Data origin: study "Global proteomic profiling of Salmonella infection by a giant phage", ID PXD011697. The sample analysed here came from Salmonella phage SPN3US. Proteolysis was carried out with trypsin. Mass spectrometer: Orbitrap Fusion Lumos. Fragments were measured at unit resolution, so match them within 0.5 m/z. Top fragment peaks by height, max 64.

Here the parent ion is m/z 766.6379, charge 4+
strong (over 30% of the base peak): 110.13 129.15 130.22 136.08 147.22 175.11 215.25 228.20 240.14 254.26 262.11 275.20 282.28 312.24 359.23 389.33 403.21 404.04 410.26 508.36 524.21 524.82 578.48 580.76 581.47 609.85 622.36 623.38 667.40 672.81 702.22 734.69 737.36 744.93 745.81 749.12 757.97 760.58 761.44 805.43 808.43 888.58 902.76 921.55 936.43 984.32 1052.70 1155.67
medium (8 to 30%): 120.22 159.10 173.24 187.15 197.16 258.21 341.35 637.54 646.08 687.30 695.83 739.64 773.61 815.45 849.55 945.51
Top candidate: GSLTC(+57.02)NLTIHGVQGHVAYPHLADNPVHR (confident, 99%)
Theoretical neutral mass: 3062.5257 Da | Error: -1.0 ppm | Intensity explained: 39% | Bond coverage: 16 of 27 | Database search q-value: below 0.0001
Interpreted peaks: 110.13 [imm(H)], 136.08 [imm(Y)], 175.11 [y1+], 240.14 [b3-H2O+], 258.21 [b3+], 312.24 [y2+], 341.35 [b4-H2O+], 359.23 [b4+], 508.36 [y4+], 622.36 [y5+], 623.38 [y5+ isotope], 637.54 [y17+++], 695.83 [y12++], 702.22 [y19+++], 737.36 [y6+], 773.61 [y21+++], 808.43 [y7+], 849.55 [y23+++], 902.76 [y24+++], 921.55 [y8+], 936.43 [y25+++], 984.32 [y18++], 1052.70 [y19++], 1155.67 [y10+]